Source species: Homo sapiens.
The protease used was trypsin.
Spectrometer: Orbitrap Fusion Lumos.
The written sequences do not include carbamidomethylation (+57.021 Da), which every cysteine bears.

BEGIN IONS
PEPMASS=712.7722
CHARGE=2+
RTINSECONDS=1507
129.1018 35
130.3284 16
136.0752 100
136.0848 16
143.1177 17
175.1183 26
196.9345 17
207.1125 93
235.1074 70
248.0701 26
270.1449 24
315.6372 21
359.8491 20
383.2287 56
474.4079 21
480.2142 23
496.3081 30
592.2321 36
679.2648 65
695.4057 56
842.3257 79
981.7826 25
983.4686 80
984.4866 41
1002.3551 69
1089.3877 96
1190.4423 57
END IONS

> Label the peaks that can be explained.
y1 +R 175.1183, y4 +CCP 592.2321, y5 +S 679.2648, y6 +Y 842.3257, y7 +C 1002.3551, y8 +S 1089.3877, y9 +T 1190.4423, b2 +YA 235.1074, a2 207.1125, SC internal 248.0701, imm Y 136.0752

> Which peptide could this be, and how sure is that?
{"YATSCYSCCPR": 0.99}

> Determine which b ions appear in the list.
b2.

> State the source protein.
Bifunctional coenzyme A synthase (COASY, Q13057), residues 136 to 146.